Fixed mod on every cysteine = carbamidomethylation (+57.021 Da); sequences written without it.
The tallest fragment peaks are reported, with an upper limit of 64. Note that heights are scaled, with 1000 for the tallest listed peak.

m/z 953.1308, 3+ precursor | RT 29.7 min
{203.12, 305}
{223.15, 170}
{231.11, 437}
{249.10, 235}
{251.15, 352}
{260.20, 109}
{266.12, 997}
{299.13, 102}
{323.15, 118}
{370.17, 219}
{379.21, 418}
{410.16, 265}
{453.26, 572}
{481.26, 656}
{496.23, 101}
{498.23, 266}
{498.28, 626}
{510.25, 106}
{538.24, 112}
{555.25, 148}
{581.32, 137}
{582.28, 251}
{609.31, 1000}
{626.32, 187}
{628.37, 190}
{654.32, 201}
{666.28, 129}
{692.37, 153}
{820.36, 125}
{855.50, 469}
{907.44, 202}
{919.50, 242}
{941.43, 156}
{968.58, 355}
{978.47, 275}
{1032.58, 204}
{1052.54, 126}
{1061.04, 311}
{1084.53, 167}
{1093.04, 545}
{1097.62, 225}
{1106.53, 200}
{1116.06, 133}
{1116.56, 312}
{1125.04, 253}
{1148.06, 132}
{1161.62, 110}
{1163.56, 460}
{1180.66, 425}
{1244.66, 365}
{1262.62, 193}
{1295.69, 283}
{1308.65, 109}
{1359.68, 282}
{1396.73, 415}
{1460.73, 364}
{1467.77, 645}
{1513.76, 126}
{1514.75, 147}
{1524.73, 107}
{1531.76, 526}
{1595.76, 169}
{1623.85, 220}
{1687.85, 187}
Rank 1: VMIHQPSGGAQGVATDM(+15.99)EINLREM(+15.99)LK
Confidence in the match: secure, 99%
Runners-up: none found
Mods: oxidation on M17 and oxidation on M24 | Molecular formula: C119H201N35O40S3 | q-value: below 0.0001 | Precursor neutral mass: 2856.371 Da
What each peak is:
m/z 260.20: y2
m/z 692.37: y5
m/z 919.50: y7
m/z 1032.58: y8
m/z 1161.62: y9
m/z 581.32: y9 2+
m/z 1308.65: y10
m/z 1524.73: y12
m/z 1595.76: y13
m/z 1125.04: y21 2+
m/z 231.11: b2
m/z 481.26: b4
m/z 609.31: b5
m/z 907.44: b9
m/z 978.47: b10
m/z 1106.53: b11
m/z 1163.56: b12
m/z 582.28: b12 2+
m/z 1262.62: b13
m/z 628.37: y5-CH4SO
m/z 855.50: y7-CH4SO
m/z 968.58: y8-CH4SO
m/z 1097.62: y9-CH4SO
m/z 1244.66: y10-CH4SO
m/z 1359.68: y11-CH4SO
m/z 1460.73: y12-CH4SO
m/z 1531.76: y13-CH4SO
m/z 1687.85: y15-CH4SO
m/z 1093.04: y21-CH4SO 2+
m/z 203.12: a2
m/z 453.26: a4
m/z 299.13: int(PSGG)
m/z 370.17: int(QPSG)
m/z 379.21: int(IHQ)
m/z 498.23: int(PSGGAQ)
m/z 510.25: int(MIHQ)

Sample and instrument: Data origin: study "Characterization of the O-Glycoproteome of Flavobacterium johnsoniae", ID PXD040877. Species: Flavobacterium johnsoniae UW101. Sample details: strain: UW101; material: soluble fraction; extract: SDS-PAGE gel bands, trypsin digest. Digestion of the proteins employed trypsin. Instrument: Orbitrap Fusion Lumos.